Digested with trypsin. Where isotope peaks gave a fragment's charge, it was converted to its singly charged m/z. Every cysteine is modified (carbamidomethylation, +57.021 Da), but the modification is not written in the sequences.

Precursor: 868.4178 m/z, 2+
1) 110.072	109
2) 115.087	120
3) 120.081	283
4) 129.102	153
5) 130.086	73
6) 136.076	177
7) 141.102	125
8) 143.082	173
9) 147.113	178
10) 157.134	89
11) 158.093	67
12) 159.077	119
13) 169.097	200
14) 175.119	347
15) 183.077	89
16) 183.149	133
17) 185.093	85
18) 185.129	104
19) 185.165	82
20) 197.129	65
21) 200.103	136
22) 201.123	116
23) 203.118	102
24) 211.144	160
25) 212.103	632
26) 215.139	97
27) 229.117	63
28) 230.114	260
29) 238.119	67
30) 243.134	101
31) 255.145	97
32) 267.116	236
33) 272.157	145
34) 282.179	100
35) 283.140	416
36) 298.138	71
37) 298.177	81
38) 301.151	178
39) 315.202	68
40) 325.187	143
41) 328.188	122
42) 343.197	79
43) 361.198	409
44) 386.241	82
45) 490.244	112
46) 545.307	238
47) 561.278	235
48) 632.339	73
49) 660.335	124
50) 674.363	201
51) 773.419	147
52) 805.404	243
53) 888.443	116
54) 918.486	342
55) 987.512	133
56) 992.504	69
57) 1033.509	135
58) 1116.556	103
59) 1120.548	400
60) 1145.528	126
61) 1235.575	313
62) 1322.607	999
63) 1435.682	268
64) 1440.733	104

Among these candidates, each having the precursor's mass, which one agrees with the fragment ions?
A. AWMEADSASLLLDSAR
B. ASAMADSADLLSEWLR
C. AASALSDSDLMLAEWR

Choice C (AASALSDSDLMLAEWR).

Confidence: 99%
Ions assigned: [(175.119, "y1+"), (361.198, "y2+"), (490.244, "y3+"), (561.278, "y4+"), (674.363, "y5+"), (805.404, "y6+"), (918.486, "y7+"), (1033.509, "y8+"), (1120.548, "y9+"), (1235.575, "y10+"), (1322.607, "y11+"), (1435.682, "y12+"), (143.082, "b2+"), (230.114, "b3+"), (301.151, "b4+"), (158.093, "y1-NH3+"), (212.103, "b3-H2O+"), (283.140, "b4-H2O+"), (115.087, "a2+"), (157.134, "internal AL-CO"), (159.077, "internal AS"), (185.129, "internal AL"), (201.123, "internal LS"), (229.117, "internal DL"), (343.197, "internal ASAL")]